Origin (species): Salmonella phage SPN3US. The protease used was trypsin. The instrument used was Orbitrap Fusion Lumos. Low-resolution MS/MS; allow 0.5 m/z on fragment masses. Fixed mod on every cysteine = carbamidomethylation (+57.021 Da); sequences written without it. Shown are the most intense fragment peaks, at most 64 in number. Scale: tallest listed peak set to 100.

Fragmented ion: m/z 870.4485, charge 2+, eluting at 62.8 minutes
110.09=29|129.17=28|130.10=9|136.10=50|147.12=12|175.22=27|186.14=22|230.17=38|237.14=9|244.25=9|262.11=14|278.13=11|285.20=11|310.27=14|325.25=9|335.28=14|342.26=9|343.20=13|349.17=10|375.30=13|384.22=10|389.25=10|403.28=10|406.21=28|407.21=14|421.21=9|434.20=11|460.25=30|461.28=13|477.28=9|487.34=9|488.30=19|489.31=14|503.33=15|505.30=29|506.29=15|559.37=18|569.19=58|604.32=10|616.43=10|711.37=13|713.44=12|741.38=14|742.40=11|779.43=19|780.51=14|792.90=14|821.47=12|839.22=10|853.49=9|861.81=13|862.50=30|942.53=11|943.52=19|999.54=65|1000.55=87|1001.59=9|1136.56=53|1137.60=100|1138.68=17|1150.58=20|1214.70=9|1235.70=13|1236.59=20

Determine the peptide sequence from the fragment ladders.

With a charge of 2+, the precursor at m/z 870.4485 amounts to 1738.882 Da as a neutral molecule.

y ions read from the C-terminal end; the starting point is water plus a proton (19.018):
y1 175.22: +156.20 = R
y2 262.11: +86.89 = S
y3 375.30: +113.19 = L/I
y4 503.33: +128.03 = K/Q
y5 616.43: +113.10 = L/I
y6 779.43: +163.00 = Y
y7 942.53: +163.10 = Y
y8 999.54: +57.01 = G
y9 1136.56: +137.02 = H
y10 1235.70: +99.14 = V
MH+ minus the last y ion: 504.19 = a gap (residues unknown)

b series | from N-terminus | start H+ (1.007):
b 434.20: +433.19 = a gap (residues unknown)
b 505.30: +71.10 = A
b 604.32: +99.02 = V
b 741.38: +137.06 = H

Sequence with mass gaps: <gap 433.19>AVHGYYL(K/Q)LSR. Read L as L or I.

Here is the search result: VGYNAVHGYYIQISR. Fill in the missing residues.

The gap of 433.19 is VGYN, calculated 433.196.
Peptide mass: 1738.879 Da (calculated).

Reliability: 0.99
Peaks accounted for: 110.09 = Imm-H, 129.17 = a2, 136.10 = Imm-Y, 175.22 = y1, 262.11 = y2, 375.30 = y3, 406.21 = a4, 434.20 = b4, 477.28 = a5, 487.34 = b5-H2O, 488.30 = b5-NH3, 503.33 = y4, 505.30 = b5, 569.19 = y9²⁺, 604.32 = b6, 616.43 = y5, 713.44 = a7, 741.38 = b7, 779.43 = y6, 942.53 = y7, 943.52 = b9-H2O, 999.54 = y8, 1136.56 = y9, 1235.70 = y10